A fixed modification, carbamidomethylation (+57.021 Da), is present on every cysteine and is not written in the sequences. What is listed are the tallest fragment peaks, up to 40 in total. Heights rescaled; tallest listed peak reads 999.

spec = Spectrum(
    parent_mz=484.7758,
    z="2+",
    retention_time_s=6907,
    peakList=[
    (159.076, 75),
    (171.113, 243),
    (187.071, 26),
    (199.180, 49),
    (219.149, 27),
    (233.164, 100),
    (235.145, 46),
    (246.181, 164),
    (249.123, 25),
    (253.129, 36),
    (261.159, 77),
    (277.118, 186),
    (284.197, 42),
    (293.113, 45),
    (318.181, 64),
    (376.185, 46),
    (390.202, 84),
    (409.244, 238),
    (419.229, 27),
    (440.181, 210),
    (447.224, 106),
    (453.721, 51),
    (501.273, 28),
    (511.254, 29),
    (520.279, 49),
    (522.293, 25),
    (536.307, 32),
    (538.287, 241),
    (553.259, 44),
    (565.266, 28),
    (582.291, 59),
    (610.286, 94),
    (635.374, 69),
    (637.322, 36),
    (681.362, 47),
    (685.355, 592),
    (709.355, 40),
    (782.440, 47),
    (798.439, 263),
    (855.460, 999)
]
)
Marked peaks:
y2 +VK: 246.181
y3 +Y: 409.244
y4 +E: 538.287
y5 +F: 685.355
y6 +L: 798.439
y7 +G: 855.460
b2 +LG: 171.113
b3 +L: 284.197
y4-H2O: 520.279
y7-H2O^2: 419.229
int. LF-CO: 233.164
int. FE-CO: 249.123
int. LF: 261.159
int. FE: 277.118
int. EY: 293.113
int. GLF: 318.181
int. LFE: 390.202
int. FEY: 440.181
int. GLFE: 447.224
Candidate: LGLFEYVK (0.99)
Modifications: none
Molecular formula: C48H73N9O12
Matched intensity: 80%
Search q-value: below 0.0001
Measured neutral mass: 967.537 Da

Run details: Sample origin: Aquifex aeolicus. Conditions of this sample: strain: VF5; material: cells; medium: SME mineral medium with thiosulfate under H2/CO2; time: late exponential phase; extract: total protein extract (5% SDS), S-Trap digestion. The proteins were cleaved with trypsin. Acquisition details: instrument Q Exactive, fragmentation HCD.